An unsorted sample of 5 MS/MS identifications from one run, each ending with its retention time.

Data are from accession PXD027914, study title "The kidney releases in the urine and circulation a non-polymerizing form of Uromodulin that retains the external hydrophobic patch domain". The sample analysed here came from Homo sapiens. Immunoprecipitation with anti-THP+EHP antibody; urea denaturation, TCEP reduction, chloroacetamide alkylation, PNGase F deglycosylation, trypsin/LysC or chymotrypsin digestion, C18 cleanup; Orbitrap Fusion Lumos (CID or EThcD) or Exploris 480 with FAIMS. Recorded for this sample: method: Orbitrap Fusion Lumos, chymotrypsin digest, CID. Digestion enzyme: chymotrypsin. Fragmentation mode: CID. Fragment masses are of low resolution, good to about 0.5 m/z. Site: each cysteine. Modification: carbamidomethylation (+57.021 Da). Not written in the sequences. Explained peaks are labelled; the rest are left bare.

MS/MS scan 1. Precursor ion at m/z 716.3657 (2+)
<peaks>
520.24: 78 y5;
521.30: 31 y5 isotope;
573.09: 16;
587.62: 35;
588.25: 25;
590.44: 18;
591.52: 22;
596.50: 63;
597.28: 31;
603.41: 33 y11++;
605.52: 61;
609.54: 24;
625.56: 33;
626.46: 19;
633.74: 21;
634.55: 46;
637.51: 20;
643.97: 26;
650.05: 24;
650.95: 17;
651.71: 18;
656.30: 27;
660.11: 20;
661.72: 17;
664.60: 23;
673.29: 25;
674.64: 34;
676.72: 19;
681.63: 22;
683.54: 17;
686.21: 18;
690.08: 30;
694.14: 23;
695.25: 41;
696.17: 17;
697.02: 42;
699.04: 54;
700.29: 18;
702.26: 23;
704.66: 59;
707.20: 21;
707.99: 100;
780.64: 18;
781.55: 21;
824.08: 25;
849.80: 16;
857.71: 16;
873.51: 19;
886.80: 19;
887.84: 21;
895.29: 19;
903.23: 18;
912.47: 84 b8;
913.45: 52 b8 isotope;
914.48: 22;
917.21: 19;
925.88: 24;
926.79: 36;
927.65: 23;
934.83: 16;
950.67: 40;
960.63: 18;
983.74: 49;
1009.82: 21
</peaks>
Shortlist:
1. LIDRNDNAPSIGF (prob. 0.99)
Retention time: 68.3 min

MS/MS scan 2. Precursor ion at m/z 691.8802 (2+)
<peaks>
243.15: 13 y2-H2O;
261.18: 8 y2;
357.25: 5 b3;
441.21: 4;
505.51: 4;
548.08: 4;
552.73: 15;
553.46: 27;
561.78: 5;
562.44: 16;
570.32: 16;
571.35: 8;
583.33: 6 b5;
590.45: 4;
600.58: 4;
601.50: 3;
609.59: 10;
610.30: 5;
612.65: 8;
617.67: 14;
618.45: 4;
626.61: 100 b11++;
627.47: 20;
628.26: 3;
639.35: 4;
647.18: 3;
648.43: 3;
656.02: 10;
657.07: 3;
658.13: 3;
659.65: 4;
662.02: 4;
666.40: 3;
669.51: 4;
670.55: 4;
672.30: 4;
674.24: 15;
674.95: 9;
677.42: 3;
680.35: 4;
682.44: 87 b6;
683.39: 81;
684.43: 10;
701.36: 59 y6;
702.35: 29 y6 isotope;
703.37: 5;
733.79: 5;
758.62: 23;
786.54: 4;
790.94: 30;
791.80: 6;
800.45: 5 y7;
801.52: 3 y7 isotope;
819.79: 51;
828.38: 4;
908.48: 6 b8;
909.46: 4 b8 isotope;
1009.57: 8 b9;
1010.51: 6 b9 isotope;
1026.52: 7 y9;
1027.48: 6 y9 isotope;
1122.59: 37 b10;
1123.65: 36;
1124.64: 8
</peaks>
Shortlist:
1. RSLPEVPETIEL (prob. 0.99)
Retention time: 94.3 min

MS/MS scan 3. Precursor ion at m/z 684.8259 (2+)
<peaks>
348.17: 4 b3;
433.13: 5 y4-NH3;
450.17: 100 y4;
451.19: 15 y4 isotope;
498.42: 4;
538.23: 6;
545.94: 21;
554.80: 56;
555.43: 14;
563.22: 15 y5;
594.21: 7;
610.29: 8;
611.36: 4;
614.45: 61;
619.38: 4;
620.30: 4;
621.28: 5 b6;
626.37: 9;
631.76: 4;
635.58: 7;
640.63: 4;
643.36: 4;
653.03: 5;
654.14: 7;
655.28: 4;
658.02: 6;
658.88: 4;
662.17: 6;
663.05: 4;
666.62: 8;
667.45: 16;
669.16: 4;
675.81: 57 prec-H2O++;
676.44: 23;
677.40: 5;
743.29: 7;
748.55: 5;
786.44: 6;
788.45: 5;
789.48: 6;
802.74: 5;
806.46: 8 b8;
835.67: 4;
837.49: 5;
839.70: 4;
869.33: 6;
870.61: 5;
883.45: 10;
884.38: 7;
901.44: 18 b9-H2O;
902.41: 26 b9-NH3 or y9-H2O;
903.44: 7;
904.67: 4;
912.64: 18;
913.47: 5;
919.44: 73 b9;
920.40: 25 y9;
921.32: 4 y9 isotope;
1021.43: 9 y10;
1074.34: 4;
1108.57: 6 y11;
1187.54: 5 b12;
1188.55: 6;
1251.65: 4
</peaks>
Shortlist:
1. FLSTGDANLPGNY (prob. 0.99)
Retention time: 85.0 min

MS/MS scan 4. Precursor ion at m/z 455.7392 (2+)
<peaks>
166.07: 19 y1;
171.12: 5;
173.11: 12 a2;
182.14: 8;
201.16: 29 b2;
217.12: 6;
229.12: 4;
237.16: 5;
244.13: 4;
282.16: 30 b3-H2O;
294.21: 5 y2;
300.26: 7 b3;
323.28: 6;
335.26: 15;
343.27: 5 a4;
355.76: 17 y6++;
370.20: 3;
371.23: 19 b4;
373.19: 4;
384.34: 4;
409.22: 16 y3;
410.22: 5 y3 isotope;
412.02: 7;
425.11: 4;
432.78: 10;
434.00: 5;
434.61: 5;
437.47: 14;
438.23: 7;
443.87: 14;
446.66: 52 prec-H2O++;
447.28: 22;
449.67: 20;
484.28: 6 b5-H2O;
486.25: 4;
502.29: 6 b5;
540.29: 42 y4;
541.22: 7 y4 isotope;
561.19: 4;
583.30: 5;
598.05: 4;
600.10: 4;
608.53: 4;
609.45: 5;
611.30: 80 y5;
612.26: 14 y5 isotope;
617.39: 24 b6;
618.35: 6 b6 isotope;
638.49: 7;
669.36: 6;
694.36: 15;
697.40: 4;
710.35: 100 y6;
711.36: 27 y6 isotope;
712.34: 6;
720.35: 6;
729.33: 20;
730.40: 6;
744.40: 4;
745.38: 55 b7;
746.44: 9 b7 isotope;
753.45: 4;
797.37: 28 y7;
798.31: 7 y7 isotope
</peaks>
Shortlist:
1. ISVAMDKF (prob. 0.99)
Retention time: 53.6 min

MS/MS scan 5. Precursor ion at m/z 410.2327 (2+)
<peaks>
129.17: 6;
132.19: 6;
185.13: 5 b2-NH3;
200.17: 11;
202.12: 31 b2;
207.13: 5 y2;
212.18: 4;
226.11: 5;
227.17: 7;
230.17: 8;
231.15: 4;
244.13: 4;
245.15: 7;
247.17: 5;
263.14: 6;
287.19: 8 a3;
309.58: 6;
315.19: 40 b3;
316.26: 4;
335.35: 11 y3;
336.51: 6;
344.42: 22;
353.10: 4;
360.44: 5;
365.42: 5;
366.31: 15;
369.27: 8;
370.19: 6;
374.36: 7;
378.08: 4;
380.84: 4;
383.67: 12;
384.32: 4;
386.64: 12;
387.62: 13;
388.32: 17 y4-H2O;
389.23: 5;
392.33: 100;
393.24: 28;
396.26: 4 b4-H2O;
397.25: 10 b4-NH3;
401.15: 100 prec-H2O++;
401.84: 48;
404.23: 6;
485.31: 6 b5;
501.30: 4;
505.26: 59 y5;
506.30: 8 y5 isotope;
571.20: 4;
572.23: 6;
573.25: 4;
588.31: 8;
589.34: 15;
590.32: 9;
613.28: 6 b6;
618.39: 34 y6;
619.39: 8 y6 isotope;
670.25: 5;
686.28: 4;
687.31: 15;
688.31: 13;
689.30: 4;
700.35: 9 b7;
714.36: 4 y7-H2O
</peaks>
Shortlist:
1. SNLVAKST (prob. 0.99)
Retention time: 16.1 min